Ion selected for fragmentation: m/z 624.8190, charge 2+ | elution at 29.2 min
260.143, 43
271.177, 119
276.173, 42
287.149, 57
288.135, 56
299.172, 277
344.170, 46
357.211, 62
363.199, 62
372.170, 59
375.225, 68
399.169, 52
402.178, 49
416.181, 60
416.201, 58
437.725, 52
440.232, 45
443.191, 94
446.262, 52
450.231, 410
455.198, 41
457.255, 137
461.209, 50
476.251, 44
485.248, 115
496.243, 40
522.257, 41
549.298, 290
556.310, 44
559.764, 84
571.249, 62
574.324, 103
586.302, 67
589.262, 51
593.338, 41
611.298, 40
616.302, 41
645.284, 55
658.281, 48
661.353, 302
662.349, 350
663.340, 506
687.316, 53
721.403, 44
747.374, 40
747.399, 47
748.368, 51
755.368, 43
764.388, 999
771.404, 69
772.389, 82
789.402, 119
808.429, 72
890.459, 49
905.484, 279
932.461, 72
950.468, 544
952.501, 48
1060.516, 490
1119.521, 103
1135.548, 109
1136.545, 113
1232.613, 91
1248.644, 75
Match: IGQWTNVSSTR, 0.99
Theoretical neutral mass: 1247.6258 Da; Matched intensity: 57%; Neutral mass: 1247.623 Da; Stretches of unproven order: G2-Q3, S9-R11
Peak assignments: 271.177 a3, 288.135 int(WT), 299.172 b3, 363.199 y3, 402.178 int(WTN), 450.231 y4, 457.255 a4, 485.248 b4, 549.298 y5, 559.764 y10-NH3 2+, 586.302 b5, 616.302 prec-NH3 2+, 663.340 y6, 764.388 y7, 932.461 y8-H2O, 950.468 y8, 1060.516 y9-H2O, 1135.548 y10, 1136.545 y10 M+1

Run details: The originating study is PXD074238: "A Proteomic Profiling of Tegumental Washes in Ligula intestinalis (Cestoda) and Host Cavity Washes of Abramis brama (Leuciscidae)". The sample: extract: PBS wash with protease inhibitors. The digest was prepared with trypsin. Recorded on timsTOF Pro.